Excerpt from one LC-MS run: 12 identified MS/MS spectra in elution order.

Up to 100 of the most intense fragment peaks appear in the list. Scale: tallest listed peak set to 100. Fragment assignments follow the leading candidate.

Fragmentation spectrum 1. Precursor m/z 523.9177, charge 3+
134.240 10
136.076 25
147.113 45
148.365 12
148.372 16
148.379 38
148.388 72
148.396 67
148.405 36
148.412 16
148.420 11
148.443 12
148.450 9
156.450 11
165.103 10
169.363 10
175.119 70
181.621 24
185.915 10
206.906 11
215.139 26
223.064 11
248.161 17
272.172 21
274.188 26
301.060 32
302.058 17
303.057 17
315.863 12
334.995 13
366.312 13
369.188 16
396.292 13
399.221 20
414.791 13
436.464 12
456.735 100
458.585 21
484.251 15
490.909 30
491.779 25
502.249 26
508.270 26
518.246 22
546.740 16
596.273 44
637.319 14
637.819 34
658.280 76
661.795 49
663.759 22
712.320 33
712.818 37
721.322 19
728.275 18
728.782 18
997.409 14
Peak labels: 136.076 imm(Y) | 147.113 y1+ | 248.161 y2+ | 369.188 b3+ | 399.221 y6++ | 456.735 y7++ | 518.246 p-NH3+++ | 546.740 b9++ | 596.273 b10++ | 658.280 b6+ | 661.795 b11++ | 712.320 b12++ | 712.818 b12++ iso1
First choice: RPDSSDDRYVMTK, probability 99%
Precursor error: +3.8 ppm; Explained intensity: 34%; Bonds covered: 7 of 12; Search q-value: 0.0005; Protein's organism: Cricetulus griseus

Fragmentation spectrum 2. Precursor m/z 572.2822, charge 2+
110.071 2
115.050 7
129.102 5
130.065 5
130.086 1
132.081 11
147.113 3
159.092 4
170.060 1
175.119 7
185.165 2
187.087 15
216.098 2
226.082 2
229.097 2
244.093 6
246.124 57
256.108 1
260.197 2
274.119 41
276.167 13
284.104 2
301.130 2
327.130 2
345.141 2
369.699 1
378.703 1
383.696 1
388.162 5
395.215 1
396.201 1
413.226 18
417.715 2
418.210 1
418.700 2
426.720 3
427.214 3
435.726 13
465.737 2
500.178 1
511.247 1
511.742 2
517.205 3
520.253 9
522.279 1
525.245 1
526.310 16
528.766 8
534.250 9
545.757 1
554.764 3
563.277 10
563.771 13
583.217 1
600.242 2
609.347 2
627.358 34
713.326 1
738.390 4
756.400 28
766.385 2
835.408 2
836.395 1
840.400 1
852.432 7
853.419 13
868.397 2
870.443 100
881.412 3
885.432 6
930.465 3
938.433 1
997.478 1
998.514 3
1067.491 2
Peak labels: 110.071 imm(H) | 159.092 imm(W) | 175.119 y1+ | 216.098 internal NE-CO | 226.082 internal NE-H2O | 244.093 internal NE | 246.124 a2+ | 256.108 b2-H2O+ | 274.119 b2+ | 276.167 y2+ | 301.130 internal WN | 327.130 internal NET-H2O | 345.141 internal NET | 369.699 y6-H2O++ | 378.703 y6++ | 388.162 b3+ | 395.215 y3-H2O+ | 396.201 y3-NH3+ | 413.226 y3+ | 426.720 y7-H2O++ | 427.214 y7-NH3++ | 435.726 y7++ | 500.178 b4-NH3+ | 517.205 b4+ | 520.253 y8-NH3++ | 526.310 y4+ | 528.766 y8++ | 563.277 p-H2O++ | 563.771 p-NH3++ | 600.242 b5-H2O+ | 609.347 y5-H2O+ | 627.358 y5+ | 713.326 b6-H2O+ | 738.390 y6-H2O+ | 756.400 y6+ | 840.400 a7+ | 852.432 y7-H2O+ | 853.419 y7-NH3+ | 868.397 b7+ | 870.443 y7+
First choice: SWNETLHTR, probability 99%
Precursor error: +2.6 ppm; Explained intensity: 80%; Bonds covered: 8 of 8; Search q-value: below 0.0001; Protein's organism: Cricetulus griseus

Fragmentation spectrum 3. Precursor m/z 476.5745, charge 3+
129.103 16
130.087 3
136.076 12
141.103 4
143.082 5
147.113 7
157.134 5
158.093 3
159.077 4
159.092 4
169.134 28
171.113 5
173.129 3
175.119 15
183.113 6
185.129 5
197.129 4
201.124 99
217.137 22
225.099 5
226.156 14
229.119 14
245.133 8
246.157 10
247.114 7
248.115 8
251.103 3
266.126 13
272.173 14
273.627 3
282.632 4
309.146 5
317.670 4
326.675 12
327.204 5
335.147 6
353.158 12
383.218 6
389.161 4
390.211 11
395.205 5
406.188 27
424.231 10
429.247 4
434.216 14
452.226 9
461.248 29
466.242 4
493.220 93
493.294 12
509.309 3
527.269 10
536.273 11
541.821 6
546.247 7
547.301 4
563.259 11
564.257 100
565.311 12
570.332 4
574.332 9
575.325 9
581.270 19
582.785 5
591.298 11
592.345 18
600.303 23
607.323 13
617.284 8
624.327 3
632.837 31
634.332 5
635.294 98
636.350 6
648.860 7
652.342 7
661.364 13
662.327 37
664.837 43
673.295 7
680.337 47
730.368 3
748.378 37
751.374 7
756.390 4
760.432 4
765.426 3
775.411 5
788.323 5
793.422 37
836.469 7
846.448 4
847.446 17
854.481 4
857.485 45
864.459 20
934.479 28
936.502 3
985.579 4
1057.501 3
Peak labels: 143.082 internal AA | 157.134 internal LA-CO | 158.093 y1-NH3+ | 159.077 internal AS | 171.113 internal LG | 175.119 y1+ | 185.129 internal LA | 201.124 a2+ | 225.099 internal HS | 229.119 b2+ | 246.157 y2+ | 247.114 y4++ | 266.126 internal GAH | 273.627 y5-H2O++ | 282.632 y5++ | 309.146 y6-H2O++ | 353.158 internal GAHS | 389.161 y3-NH3+ | 395.205 internal AHSV | 406.188 y3+ | 424.231 y8++ | 493.220 y4+ | 527.269 y10-H2O++ | 536.273 y10++ | 546.247 y5-H2O+ | 563.259 b6-H2O+ | 564.257 y5+ | 581.270 b6+ | 591.298 y12-H2O++ | 600.303 y12++ | 617.284 y6-H2O+ | 635.294 y6+ | 652.342 a7+ | 662.327 b7-H2O+ | 680.337 b7+ | 730.368 y7-H2O+ | 748.378 y7+ | 765.426 a8+ | 775.411 b8-H2O+ | 793.422 b8+ | 836.469 a9+ | 846.448 b9-H2O+ | 847.446 y8+ | 864.459 b9+ | 934.479 y9+
First choice: DLGAHSVLAASC[+57.0215]AR, probability 99%
Precursor error: +2.1 ppm; Explained intensity: 62%; Bonds covered: 11 of 13; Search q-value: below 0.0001; Protein's organism: Cricetulus griseus
Another precursor seems to contribute: LMTPKPVSIATNR/3 at m/z 476.61, with 245.133 b2+ | 390.211 y3+ | 461.248 y4+ | 574.332 y5+ | 661.364 y6+ | 760.432 y7+ | 854.481 b8+ | 857.485 y8+ | 985.579 y9+

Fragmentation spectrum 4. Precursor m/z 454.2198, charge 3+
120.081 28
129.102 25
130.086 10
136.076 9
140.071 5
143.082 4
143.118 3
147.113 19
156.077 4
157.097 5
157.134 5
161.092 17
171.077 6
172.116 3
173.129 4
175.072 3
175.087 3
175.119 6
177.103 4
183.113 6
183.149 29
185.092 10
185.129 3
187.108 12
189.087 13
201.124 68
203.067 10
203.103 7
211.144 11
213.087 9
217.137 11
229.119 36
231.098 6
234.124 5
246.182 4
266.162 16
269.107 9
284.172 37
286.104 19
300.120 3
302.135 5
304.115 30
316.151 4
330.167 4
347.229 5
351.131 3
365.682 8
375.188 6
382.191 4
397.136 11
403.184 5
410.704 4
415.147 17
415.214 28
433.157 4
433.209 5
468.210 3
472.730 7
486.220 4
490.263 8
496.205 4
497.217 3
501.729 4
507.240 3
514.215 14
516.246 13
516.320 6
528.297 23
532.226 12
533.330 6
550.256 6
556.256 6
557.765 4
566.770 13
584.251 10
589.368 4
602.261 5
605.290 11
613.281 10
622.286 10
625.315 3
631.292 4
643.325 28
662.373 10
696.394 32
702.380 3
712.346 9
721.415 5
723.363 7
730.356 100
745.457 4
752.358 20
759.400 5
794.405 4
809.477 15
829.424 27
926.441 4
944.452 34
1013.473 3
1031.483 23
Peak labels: 129.102 y1-H2O+ | 130.086 y1-NH3+ | 147.113 y1+ | 161.092 internal TS-CO | 171.077 internal TS-H2O | 175.072 internal SD-CO | 187.108 internal VS | 189.087 internal TS | 201.124 a2+ | 203.067 internal SD | 203.103 internal ET-CO | 213.087 internal ET-H2O | 229.119 b2+ | 231.098 internal ET | 266.162 y2-H2O+ | 269.107 internal MH | 284.172 y2+ | 286.104 internal TSD-H2O | 302.135 internal SDV | 304.115 internal TSD | 316.151 internal SDL | 330.167 b3+ | 365.682 y6++ | 382.191 internal LMH | 403.184 internal TSDV | 415.214 y3+ | 433.157 internal ETSD | 472.730 y8++ | 497.217 internal DLMH | 507.240 y9-H2O++ | 514.215 b5-H2O+ | 516.246 y9++ | 528.297 y4+ | 532.226 b5+ | 557.765 y10-H2O++ | 566.770 y10++ | 613.281 b6-H2O+ | 622.286 y11-H2O++ | 625.315 y5-H2O+ | 631.292 b6+ | 643.325 y5+ | 712.346 y6-H2O+ | 730.356 y6+ | 829.424 y7+ | 926.441 y8-H2O+ | 944.452 y8+ | 1013.473 y9-H2O+ | 1031.483 y9+
First choice: VETSDVSDLMHK, probability 99%
Precursor error: +2.6 ppm; Explained intensity: 65%; Bonds covered: 10 of 11; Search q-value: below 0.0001

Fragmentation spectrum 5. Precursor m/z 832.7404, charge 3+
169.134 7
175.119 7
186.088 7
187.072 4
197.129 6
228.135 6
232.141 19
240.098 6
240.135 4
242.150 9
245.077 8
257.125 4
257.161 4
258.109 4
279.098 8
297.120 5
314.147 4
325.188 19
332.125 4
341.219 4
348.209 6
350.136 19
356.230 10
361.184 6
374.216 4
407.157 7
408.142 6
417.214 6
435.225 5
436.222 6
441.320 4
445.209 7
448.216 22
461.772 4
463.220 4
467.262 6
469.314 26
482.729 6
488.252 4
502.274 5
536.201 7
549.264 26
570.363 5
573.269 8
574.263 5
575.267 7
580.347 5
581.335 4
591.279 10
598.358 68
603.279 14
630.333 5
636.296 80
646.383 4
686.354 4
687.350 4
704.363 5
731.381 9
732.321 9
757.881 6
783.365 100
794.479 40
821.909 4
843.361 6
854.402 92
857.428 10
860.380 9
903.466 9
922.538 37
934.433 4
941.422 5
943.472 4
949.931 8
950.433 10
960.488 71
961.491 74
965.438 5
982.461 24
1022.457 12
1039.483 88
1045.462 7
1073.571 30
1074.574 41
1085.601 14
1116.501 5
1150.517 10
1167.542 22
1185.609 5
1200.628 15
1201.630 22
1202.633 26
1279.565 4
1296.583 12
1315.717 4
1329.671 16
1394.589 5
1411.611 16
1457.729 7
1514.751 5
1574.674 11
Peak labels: 169.134 internal PV-CO | 175.119 y1+ | 186.088 internal QG | 197.129 internal PV | 228.135 internal QV | 232.141 y2+ | 240.098 internal EQ-H2O | 240.135 b2-NH3+ | 245.077 internal DE | 257.125 internal GQA | 257.161 b2+ | 258.109 internal EQ | 279.098 internal YD | 314.147 internal QGQ | 325.188 internal PVQ | 341.219 internal QVI | 348.209 b6++ | 356.230 b3+ | 361.184 y3+ | 407.157 internal QYD | 408.142 internal YDE | 441.320 a4+ | 448.216 y4+ | 461.772 b8++ | 469.314 b4+ | 482.729 y9-H2O++ | 488.252 internal PVQY | 536.201 internal QYDE | 549.264 y5+ | 570.363 a5+ | 575.267 y11-H2O++ | 580.347 b5-H2O+ | 581.335 b5-NH3+ | 598.358 b5+ | 603.279 internal PVQYD | 636.296 y6+ | 732.321 internal PVQYDE | 757.881 b13++ | 783.365 y7+ | 794.479 b7+ | 821.909 b14++ | 843.361 y15-NH3++ | 854.402 y8+ | 857.428 b15++ | 922.538 b8+ | 941.422 y17-NH3++ | 949.931 y17++ | 950.433 y17++ iso1 | 965.438 y9-NH3+ | 982.461 y9+ | 1022.457 y10-NH3+ | 1039.483 y10+ | 1085.601 b9+ | 1150.517 y11-NH3+ | 1167.542 y11+ | 1200.628 b10+ | 1279.565 y12-NH3+ | 1296.583 y12+ | 1329.671 b11+ | 1394.589 y13-NH3+ | 1411.611 y13+ | 1457.729 b12+ | 1514.751 b13+ | 1574.674 y14+
First choice: KQVIEPVQYDEQGQAFSTSEGR, probability 99%
Precursor error: +2.6 ppm; Explained intensity: 70%; Bonds covered: 20 of 21; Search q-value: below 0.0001; Protein's organism: Cricetulus griseus
Another precursor seems to contribute: EGYLQIGATTQQAQR/2 at m/z 832.43, with 187.072 b2+ | 350.136 b3+ | 374.216 y3+ | 463.220 b4+ | 502.274 y4+ | 591.279 b5+ | 630.333 y5+ | 704.363 b6+ | 731.381 y6+ | 903.466 y8+ | 960.488 y9+ | 1073.571 y10+ | 1201.630 y11+

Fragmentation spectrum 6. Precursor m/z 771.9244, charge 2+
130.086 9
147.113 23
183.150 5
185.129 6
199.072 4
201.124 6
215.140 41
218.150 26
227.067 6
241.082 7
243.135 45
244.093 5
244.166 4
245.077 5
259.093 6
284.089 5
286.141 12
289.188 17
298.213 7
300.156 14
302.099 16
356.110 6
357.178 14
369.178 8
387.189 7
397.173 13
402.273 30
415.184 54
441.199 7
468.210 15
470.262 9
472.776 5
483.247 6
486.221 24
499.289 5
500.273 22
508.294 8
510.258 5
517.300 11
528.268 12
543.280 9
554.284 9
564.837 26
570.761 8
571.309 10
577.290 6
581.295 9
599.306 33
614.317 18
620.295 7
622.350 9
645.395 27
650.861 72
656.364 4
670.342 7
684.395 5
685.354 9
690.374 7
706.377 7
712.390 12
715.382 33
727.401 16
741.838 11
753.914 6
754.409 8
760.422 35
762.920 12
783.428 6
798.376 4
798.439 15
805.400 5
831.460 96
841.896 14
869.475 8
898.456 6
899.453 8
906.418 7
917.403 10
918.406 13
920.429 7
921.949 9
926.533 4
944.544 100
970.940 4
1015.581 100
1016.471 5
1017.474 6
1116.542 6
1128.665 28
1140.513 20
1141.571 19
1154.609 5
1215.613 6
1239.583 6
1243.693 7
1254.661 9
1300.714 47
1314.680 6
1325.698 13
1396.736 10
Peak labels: 130.086 y1-NH3+ | 147.113 y1+ | 185.129 internal LA | 201.124 y2-NH3+ | 215.140 a2+ | 218.150 y2+ | 243.135 b2+ | 284.089 internal EGD-H2O | 286.141 internal GDL | 289.188 y3+ | 298.213 internal LAL | 300.156 b3+ | 302.099 internal EGD | 357.178 internal GDLA | 387.189 a4+ | 397.173 b4-H2O+ | 402.273 y4+ | 415.184 b4+ | 472.776 y9++ | 499.289 y5-H2O+ | 500.273 y5-NH3+ | 508.294 y10++ | 510.258 b5-H2O+ | 517.300 y5+ | 528.268 b5+ | 564.837 y11++ | 571.309 a6+ | 581.295 b6-H2O+ | 599.306 b6+ | 622.350 y12++ | 645.395 y6+ | 650.861 y13++ | 684.395 a7+ | 706.377 y14-H2O++ | 712.390 b7+ | 715.382 y14++ | 760.422 y7+ | 762.920 p-H2O++ | 783.428 b8+ | 831.460 y8+ | 898.456 b9+ | 926.533 y9-H2O+ | 944.544 y9+ | 1015.581 y10+ | 1128.665 y11+ | 1141.571 b11+ | 1243.693 y12+ | 1254.661 b12+ | 1300.714 y13+ | 1325.698 b13+ | 1396.736 b14+
First choice: LEGDLALADKDLAAK, probability 99%
Precursor error: +2.7 ppm; Explained intensity: 74%; Bonds covered: 14 of 14; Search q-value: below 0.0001; Protein's organism: Cricetulus griseus
Another precursor seems to contribute: EDEEESLNEVGYDDIGGC[+57.0215]RK/3 at m/z 772.00, with 245.077 b2+ | 577.290 y5+ | 690.374 y6+ | 805.400 y7+ | 920.429 y8+ | 1140.513 y10+ | 1239.583 y11+

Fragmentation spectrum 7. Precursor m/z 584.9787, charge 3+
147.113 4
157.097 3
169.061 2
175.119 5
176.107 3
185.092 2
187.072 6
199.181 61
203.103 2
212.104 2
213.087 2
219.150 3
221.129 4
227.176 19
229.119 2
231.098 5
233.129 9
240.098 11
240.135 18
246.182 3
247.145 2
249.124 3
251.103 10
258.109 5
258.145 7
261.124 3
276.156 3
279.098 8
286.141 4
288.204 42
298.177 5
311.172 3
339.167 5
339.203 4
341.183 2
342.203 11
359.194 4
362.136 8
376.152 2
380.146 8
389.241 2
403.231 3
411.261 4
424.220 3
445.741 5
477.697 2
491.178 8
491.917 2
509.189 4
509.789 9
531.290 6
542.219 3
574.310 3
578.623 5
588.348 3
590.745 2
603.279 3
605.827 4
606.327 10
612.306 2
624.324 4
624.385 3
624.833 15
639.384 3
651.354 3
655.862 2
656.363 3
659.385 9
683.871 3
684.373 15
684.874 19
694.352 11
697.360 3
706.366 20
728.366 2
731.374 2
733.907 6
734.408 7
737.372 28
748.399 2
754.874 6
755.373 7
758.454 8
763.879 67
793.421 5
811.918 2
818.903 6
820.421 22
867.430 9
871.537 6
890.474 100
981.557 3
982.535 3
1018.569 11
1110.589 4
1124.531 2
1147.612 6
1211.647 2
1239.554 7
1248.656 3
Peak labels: 175.119 y1+ | 199.181 a2+ | 203.103 internal TE-CO | 213.087 internal TE-H2O | 227.176 b2+ | 229.119 internal LD | 231.098 internal TE | 240.135 internal EK-H2O | 251.103 internal DY-CO | 258.145 internal EK | 279.098 internal DY | 288.204 y2+ | 339.167 y5-NH3++ | 341.183 internal TEK-H2O | 342.203 b3+ | 359.194 internal TEK | 362.136 internal DYT-H2O | 380.146 internal DYT | 403.231 y3+ | 445.741 y7++ | 509.189 internal DYTE | 509.789 y8++ | 531.290 y4+ | 574.310 y9++ | 603.279 internal PVYQD | 624.833 y10++ | 694.352 y5+ | 697.360 y11-H2O++ | 706.366 y11++ | 754.874 y12-H2O++ | 755.373 y12-NH3++ | 763.879 y12++ | 793.421 y6+ | 820.421 y13++ | 890.474 y7+ | 1018.569 y8+ | 1147.612 y9+ | 1248.656 y10+
First choice: LLDYTEKPVYQDLR, probability 99%
Precursor error: +2.8 ppm; Explained intensity: 64%; Bonds covered: 13 of 13; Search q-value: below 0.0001; Protein's organism: Cricetulus griseus
Another precursor seems to contribute: SPILVATAVAAR/2 at m/z 584.86, with 185.092 b2+ | 298.177 b3+ | 411.261 b4+ | 588.348 y6+ | 659.385 y7+ | 758.454 y8+ | 871.537 y9+

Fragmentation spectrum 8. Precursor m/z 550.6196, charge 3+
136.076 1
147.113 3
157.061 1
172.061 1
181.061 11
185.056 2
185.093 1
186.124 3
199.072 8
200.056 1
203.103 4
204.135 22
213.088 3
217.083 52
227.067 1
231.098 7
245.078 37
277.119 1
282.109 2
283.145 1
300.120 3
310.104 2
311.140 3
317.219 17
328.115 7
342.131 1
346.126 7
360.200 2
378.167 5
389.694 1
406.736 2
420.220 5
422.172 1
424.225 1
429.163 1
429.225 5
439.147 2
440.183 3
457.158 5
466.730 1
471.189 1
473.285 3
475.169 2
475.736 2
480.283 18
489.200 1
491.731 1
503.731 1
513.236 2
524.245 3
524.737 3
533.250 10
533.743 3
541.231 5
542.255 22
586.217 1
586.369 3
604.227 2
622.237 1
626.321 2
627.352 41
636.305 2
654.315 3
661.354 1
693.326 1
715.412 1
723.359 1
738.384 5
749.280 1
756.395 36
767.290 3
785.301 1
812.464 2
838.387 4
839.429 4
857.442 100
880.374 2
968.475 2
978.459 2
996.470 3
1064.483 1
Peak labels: 360.200 y3+ | 406.736 y7++ | 473.285 y4+ | 586.369 y5+ | 715.412 y6+ | 723.359 b6+ | 812.464 y7+ | 838.387 b7+ | 1064.483 b9+
First choice: GPRPWEDPELLQGR, probability 90%
Precursor error: +2.9 ppm; Explained intensity: 3%; Bonds covered: 6 of 13; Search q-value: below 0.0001; Protein's organism: Cricetulus griseus
Another precursor seems to contribute: DETEFYLGK/2 at m/z 551.26, with 147.113 y1+ | 204.135 y2+ | 245.078 b2+ | 317.219 y3+ | 346.126 b3+ | 475.169 b4+ | 480.283 y4+ | 622.237 b5+ | 627.352 y5+ | 756.395 y6+ | 785.301 b6+ | 857.442 y7+

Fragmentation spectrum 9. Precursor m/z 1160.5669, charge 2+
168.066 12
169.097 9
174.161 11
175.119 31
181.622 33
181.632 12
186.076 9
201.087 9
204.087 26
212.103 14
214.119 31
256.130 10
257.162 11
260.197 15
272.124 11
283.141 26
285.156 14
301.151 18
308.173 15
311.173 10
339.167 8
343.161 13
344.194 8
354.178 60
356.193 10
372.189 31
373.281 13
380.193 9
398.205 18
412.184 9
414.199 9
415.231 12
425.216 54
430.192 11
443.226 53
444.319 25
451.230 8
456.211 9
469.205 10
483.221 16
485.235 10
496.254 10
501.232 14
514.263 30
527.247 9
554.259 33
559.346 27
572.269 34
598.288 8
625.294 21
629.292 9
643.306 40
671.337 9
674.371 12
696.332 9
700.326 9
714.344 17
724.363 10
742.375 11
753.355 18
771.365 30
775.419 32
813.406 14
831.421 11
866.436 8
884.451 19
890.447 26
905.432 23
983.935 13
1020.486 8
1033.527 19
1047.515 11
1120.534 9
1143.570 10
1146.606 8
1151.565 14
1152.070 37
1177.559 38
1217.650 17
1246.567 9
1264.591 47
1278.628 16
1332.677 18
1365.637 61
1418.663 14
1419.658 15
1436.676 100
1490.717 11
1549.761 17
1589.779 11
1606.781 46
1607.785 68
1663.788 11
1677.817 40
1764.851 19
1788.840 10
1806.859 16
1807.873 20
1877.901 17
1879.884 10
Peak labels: 201.087 internal AE | 214.119 b3+ | 257.162 a4+ | 260.197 y2+ | 272.124 internal AAE | 285.156 b4+ | 301.151 internal AAAS | 343.161 internal AAEA | 344.194 a5+ | 354.178 b5-H2O+ | 372.189 b5+ | 373.281 y3+ | 415.231 a6+ | 425.216 b6-H2O+ | 443.226 b6+ | 444.319 y4+ | 496.254 b7-H2O+ | 514.263 b7+ | 559.346 y5+ | 625.294 b8-H2O+ | 643.306 b8+ | 674.371 y6+ | 696.332 b9-H2O+ | 714.344 b9+ | 753.355 b10-H2O+ | 771.365 b10+ | 775.419 y7+ | 866.436 b11-H2O+ | 884.451 b11+ | 890.447 y8+ | 1120.534 y10+ | 1143.570 b14+ | 1151.565 p-H2O++ | 1152.070 p-H2O++ iso1 | 1177.559 y11+ | 1264.591 y12+ | 1365.637 y13+ | 1418.663 y14-H2O+ | 1419.658 y14-NH3+ | 1436.676 y14+ | 1549.761 y15+ | 1606.781 y16+ | 1607.785 y16+ iso1 | 1677.817 y17+ | 1788.840 y18-H2O+ | 1806.859 y18+ | 1807.873 y18+ iso1 | 1877.901 y19+
First choice: AAAASAAEAGIATSGTEDTDDALLK, probability 99%
Precursor error: +4.9 ppm; Explained intensity: 63%; Bonds covered: 20 of 24; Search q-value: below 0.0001

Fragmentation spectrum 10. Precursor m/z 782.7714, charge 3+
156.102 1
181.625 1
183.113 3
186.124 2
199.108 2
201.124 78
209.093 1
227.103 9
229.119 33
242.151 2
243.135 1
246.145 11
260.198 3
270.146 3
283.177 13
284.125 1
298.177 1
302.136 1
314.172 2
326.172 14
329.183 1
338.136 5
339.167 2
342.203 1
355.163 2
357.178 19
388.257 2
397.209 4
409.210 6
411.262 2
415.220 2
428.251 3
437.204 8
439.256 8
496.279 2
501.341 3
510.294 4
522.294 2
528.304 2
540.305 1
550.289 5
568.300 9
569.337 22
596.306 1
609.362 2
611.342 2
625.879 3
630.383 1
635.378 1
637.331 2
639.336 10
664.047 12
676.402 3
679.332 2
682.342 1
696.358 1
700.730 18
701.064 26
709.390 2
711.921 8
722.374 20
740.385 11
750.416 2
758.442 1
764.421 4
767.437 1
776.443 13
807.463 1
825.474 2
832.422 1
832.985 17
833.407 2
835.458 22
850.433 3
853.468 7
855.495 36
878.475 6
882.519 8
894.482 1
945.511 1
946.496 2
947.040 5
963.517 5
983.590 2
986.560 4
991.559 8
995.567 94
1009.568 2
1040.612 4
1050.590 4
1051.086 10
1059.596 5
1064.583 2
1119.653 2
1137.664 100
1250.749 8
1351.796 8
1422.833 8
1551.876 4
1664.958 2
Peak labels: 186.124 internal GK | 199.108 internal PE-CO | 201.124 a2+ | 209.093 internal PE-H2O | 227.103 internal PE | 229.119 b2+ | 242.151 internal IQ | 243.135 internal LE | 260.198 y2+ | 283.177 internal PGK | 284.125 internal EAT-H2O | 302.136 internal EAT | 314.172 internal LEA | 326.172 internal PEV | 329.183 a3+ | 339.167 b3-H2O+ | 342.203 internal EVL | 355.163 internal QPE | 357.178 b3+ | 388.257 y3+ | 415.220 internal LEAT | 428.251 y8++ | 437.204 b4-NH3+ | 439.256 internal PEVL | 501.341 y4+ | 568.300 internal PEVLE | 569.337 y11++ | 596.306 internal PGAELQ | 625.879 y12++ | 630.383 y5+ | 639.336 internal PEVLEA | 664.047 y19+++ | 676.402 y13++ | 682.342 b6+ | 711.921 y14++ | 758.442 y7+ | 767.437 y15-H2O++ | 776.443 y15++ | 832.985 y16++ | 855.495 y8+ | 882.519 y17++ | 947.040 y18++ | 983.590 y9+ | 986.560 y19-H2O++ | 995.567 y19++ | 1040.612 y10+ | 1050.590 y20-H2O++ | 1051.086 y20-NH3++ | 1059.596 y20++ | 1119.653 y11-H2O+ | 1137.664 y11+ | 1250.749 y12+ | 1351.796 y13+ | 1422.833 y14+ | 1551.876 y15+ | 1664.958 y16+
First choice: DIQPEVLEATIPGKPGAELQLK, probability 99%
Precursor error: +3.5 ppm; Explained intensity: 75%; Bonds covered: 18 of 21; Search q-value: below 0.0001

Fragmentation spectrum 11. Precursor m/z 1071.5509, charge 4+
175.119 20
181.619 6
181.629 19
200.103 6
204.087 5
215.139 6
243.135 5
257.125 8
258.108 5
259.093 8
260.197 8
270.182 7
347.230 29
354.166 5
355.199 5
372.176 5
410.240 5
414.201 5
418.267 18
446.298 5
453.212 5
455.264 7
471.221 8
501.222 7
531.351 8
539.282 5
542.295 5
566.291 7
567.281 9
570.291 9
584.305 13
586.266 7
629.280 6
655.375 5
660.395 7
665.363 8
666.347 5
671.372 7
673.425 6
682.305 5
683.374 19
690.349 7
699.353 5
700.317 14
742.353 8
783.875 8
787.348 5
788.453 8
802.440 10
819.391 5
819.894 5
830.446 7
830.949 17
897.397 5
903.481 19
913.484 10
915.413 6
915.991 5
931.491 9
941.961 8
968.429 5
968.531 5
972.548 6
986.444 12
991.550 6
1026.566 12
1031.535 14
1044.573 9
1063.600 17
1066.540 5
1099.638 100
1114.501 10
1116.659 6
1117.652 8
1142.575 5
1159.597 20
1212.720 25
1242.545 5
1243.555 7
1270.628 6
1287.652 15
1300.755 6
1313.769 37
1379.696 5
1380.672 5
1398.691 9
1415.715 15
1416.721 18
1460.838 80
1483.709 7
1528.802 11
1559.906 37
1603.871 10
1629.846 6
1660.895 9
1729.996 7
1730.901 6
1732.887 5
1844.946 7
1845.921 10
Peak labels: 257.125 internal AQG | 259.093 b2+ | 260.197 y2+ | 347.230 y3+ | 354.166 b3-H2O+ | 372.176 b3+ | 418.267 y4+ | 501.222 b4+ | 531.351 y5+ | 629.280 b5+ | 660.395 y6+ | 682.305 b6-H2O+ | 699.353 y12-H2O++ | 700.317 b6+ | 787.348 b7+ | 788.453 y7+ | 897.397 b8-H2O+ | 903.481 y8+ | 915.413 b8+ | 968.429 b9-H2O+ | 986.444 b9+ | 1031.535 y9+ | 1114.501 b10+ | 1142.575 y10-NH3+ | 1159.597 y10+ | 1270.628 y11-NH3+ | 1287.652 y11+ | 1398.691 y12-NH3+ | 1415.715 y12+ | 1416.721 y12+ iso1 | 1483.709 b14+ | 1528.802 y13+ | 1629.846 y14+ | 1730.901 y15+ | 1844.946 y16+
First choice: EELEQASQAQGAQLTAQVASLTALNTTLQQQQDQELASLK, probability 99%
Precursor error: +4.2 ppm; Explained intensity: 32%; Bonds covered: 25 of 39; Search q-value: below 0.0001

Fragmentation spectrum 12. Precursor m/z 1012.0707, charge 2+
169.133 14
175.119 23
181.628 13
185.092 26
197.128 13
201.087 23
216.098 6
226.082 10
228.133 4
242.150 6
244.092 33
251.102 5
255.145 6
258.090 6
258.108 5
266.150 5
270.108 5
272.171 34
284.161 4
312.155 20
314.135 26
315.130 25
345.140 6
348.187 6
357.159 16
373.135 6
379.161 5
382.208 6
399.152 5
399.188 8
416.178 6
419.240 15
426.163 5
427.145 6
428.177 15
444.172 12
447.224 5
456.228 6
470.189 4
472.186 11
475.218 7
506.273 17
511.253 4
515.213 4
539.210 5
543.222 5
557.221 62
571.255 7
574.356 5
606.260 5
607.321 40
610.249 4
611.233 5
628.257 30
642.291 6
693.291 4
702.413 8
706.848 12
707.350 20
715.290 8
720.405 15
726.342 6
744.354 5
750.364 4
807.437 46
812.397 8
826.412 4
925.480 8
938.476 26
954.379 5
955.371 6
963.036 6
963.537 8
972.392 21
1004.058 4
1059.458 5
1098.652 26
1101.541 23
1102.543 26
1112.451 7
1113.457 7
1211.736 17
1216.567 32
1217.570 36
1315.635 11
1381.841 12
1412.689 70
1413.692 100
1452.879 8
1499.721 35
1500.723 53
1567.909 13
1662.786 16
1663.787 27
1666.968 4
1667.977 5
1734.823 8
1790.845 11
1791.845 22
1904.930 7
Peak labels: 169.133 a2+ | 197.128 b2+ | 348.187 y3+ | 357.159 b3+ | 456.228 b4+ | 571.255 b5+ | 574.356 y5+ | 642.291 b6+ | 702.413 y6+ | 812.397 b8+ | 925.480 b9+ | 1098.652 y10+ | 1211.736 y11+ | 1381.841 y13+ | 1452.879 y14+ | 1567.909 y15+ | 1666.968 y16+ | 1667.977 y16+ iso1
First choice: VPC[+57.0215]VDAGLISPLVQLLNSK, probability 90%
Precursor error: +4.2 ppm; Explained intensity: 12%; Bonds covered: 10 of 18; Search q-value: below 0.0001; Protein's organism: Cricetulus griseus

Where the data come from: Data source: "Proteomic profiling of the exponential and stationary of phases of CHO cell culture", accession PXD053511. The sample originates from Cricetulus griseus. Digestion was done with trypsin. Precursors were fragmented using HCD; instrument: Orbitrap Eclipse.